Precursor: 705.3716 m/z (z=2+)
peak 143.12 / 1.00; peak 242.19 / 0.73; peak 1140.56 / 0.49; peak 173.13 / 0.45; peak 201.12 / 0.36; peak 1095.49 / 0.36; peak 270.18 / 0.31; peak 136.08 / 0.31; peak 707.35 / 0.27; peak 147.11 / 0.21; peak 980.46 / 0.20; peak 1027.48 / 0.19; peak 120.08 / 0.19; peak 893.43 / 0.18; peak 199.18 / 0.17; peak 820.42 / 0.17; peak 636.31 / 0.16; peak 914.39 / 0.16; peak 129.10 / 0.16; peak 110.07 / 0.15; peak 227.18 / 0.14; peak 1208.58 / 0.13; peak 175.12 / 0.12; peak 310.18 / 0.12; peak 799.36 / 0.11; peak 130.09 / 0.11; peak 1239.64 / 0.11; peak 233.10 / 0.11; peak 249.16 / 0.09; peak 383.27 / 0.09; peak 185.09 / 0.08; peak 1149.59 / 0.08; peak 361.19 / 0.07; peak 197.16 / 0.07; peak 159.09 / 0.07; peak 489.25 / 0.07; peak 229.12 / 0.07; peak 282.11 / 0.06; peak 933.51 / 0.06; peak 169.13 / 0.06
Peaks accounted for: y1 +K (147.11); y2 +Y (310.18); y6 (799.36); y7 +D (914.39); y8 +L (1027.48); y9 +L (1140.56); y10 +V (1239.64); b2 +(cam)-IV (270.18); b3 +L (383.27); y1-H2O (129.10); y1-NH3 (130.09); a1 (143.12); a2 (242.19); SL-CO internal (173.13); LL-CO internal (199.18); SL internal (201.12); LL internal (227.18); LD internal (229.12); Y immonium (136.08)
Candidate: (cam)-IVLLDC(cam)SLEYK
How sure: more likely than not, 75%
Lower-ranked matches: another sequence or form (less likely, 25%)
Neutral mass: 1408.729 Da

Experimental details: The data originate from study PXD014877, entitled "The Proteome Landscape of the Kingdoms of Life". The sample: organism: Gallus gallus; fraction: high-pH fraction 7. Enzymatic digestion was performed using trypsin. MS2 spectra: HCD, acquired on Q Exactive.